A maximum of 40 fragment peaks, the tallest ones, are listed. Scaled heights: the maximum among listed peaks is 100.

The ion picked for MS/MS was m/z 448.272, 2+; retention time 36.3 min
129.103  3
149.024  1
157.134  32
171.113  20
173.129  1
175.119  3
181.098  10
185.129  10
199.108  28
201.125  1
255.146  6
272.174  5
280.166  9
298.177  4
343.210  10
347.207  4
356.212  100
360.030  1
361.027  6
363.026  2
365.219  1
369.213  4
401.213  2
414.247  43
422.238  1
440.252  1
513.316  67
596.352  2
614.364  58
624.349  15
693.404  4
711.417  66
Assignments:
175.119	y1
272.174	y2
343.210	y3
414.247	y4
513.316	y5
614.364	y6
711.417	y7
356.212	y7^2+
185.129	b2
255.146	y2-17
596.352	y6-18
693.404	y7-18
347.207	y7-18^2+
365.219	b4-18
157.134	a2
171.113	int. VA
173.129	int. TV-28
181.098	int. PT-18
199.108	int. PT
201.125	int. TV
280.166	int. PTV-18
298.177	int. PTV
369.213	int. PTVA
440.252	int. PTVAA
Peptide: ALPTVAAPR
Confidence: firm
PTMs: none | Calculated mass: 894.5287 Da | Bonds covered: 7 of 8 | Precursor neutral mass: 894.529 Da | Stretches of unproven order: A1-L2

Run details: Sample species: Homo sapiens. Dissociation method: HCD.